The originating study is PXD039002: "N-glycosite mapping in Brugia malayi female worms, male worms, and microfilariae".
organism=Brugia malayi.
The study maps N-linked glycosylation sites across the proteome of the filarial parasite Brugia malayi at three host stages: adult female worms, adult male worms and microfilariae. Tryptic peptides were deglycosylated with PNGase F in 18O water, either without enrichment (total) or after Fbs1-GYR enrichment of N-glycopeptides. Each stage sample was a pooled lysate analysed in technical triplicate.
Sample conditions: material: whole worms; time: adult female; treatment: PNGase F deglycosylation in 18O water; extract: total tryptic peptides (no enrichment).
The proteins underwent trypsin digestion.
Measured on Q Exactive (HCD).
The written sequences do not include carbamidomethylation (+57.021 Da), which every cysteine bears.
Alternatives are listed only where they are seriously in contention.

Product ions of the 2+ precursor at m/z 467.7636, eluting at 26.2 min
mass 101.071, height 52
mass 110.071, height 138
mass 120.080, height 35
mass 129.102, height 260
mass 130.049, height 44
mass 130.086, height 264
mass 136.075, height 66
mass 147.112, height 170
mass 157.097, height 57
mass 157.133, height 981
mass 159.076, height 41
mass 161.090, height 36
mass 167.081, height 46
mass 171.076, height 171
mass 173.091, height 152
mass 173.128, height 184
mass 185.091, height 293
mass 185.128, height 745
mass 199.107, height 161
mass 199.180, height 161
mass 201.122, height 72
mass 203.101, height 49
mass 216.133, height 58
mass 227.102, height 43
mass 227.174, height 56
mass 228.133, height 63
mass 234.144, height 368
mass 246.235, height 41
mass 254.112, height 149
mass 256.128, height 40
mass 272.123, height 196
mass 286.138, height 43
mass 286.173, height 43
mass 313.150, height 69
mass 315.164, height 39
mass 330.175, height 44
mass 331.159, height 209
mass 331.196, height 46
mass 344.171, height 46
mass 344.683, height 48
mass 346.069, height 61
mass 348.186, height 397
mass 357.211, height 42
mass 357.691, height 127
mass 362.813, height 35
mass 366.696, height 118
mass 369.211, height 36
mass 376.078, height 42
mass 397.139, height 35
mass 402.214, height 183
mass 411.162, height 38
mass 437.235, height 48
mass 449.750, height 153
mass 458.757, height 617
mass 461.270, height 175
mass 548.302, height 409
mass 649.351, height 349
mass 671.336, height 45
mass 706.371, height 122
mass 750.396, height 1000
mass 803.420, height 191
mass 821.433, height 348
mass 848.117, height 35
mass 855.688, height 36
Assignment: IATTSLNSK, very strong
Modifications: none; Matched intensity: 75%; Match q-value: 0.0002; Taxon: Brugia malayi; Residues the ladder does not order: none
Fragment ions:
mass 101.071, height 52, id ?
mass 110.071, height 138, id ?
mass 120.080, height 35, id ?
mass 129.102, height 260, id y1-H2O+
mass 130.049, height 44, id ?
mass 130.086, height 264, id y1-NH3+
mass 136.075, height 66, id ?
mass 147.112, height 170, id y1+
mass 157.097, height 57, id ?
mass 157.133, height 981, id a2+
mass 159.076, height 41, id ?
mass 161.090, height 36, id ?
mass 167.081, height 46, id ?
mass 171.076, height 171, id ?
mass 173.091, height 152, id AT internal
mass 173.128, height 184, id SL-CO internal
mass 185.091, height 293, id TT-H2O internal
mass 185.128, height 745, id b2+
mass 199.107, height 161, id ?
mass 199.180, height 161, id ?
mass 201.122, height 72, id SL internal
mass 203.101, height 49, id TT internal
mass 216.133, height 58, id y2-H2O+
mass 227.102, height 43, id ?
mass 227.174, height 56, id ?
mass 228.133, height 63, id LN internal
mass 234.144, height 368, id y2+
mass 246.235, height 41, id ?
mass 254.112, height 149, id ?
mass 256.128, height 40, id ?
mass 272.123, height 196, id ?
mass 286.138, height 43, id ?
mass 286.173, height 43, id b3+
mass 313.150, height 69, id ?
mass 315.164, height 39, id SLN internal
mass 330.175, height 44, id y3-H2O+
mass 331.159, height 209, id y3-NH3+
mass 331.196, height 46, id ?
mass 344.171, height 46, id ?
mass 344.683, height 48, id ?
mass 346.069, height 61, id ?
mass 348.186, height 397, id y3+
mass 357.211, height 42, id ?
mass 357.691, height 127, id ?
mass 362.813, height 35, id ?
mass 366.696, height 118, id y7-H2O++
mass 369.211, height 36, id b4-H2O+
mass 376.078, height 42, id ?
mass 397.139, height 35, id ?
mass 402.214, height 183, id y8-H2O++
mass 411.162, height 38, id ?
mass 437.235, height 48, id ?
mass 449.750, height 153, id ?
mass 458.757, height 617, id prec-H2O++
mass 461.270, height 175, id y4+
mass 548.302, height 409, id y5+
mass 649.351, height 349, id y6+
mass 671.336, height 45, id ?
mass 706.371, height 122, id ?
mass 750.396, height 1000, id y7+
mass 803.420, height 191, id y8-H2O+
mass 821.433, height 348, id y8+
mass 848.117, height 35, id ?
mass 855.688, height 36, id ?